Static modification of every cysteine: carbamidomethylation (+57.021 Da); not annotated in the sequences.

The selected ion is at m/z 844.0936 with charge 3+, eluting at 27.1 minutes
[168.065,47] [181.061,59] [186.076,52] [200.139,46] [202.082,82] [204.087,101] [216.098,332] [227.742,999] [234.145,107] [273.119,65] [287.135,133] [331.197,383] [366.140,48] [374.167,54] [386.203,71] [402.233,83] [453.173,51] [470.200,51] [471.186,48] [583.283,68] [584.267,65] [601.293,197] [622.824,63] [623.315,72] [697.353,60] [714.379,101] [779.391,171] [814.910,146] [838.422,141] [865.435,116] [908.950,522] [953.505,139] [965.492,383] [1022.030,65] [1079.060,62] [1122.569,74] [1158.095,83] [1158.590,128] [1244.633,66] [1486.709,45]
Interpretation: SQASNLISTAGQQGPHPQTGPAAPSK
Match confidence: 0.99
Other candidates: none in contention
Elemental formula: C106H172N34O38 | Mass error: +0.7 ppm | Bond coverage: 14 of 25 | Observed mass: 2529.259 Da | Specificity: one end was not made by the enzyme
Interpreted peaks: {"234.145": "y2", "331.197": "y3", "402.233": "y4", "953.505": "y10", "1244.633": "y13", "622.824": "y13²⁺", "779.391": "y16²⁺", "814.910": "y17²⁺", "865.435": "y18²⁺", "908.950": "y19²⁺", "965.492": "y20²⁺", "1022.030": "y21²⁺", "1079.060": "y22²⁺", "1122.569": "y23²⁺", "1158.095": "y24²⁺", "216.098": "b2", "287.135": "b3", "374.167": "b4", "601.293": "b6", "714.379": "b7", "470.200": "b5-H2O", "471.186": "b5-NH3", "583.283": "b6-H2O", "584.267": "b6-NH3", "697.353": "b7-NH3", "838.422": "p-NH3³⁺", "202.082": "int SN", "273.119": "int ASN", "386.203": "int ASNL", "1158.590": "y24²⁺+i"}

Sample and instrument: Cleavage enzyme: trypsin. Which fragmentation method? HCD.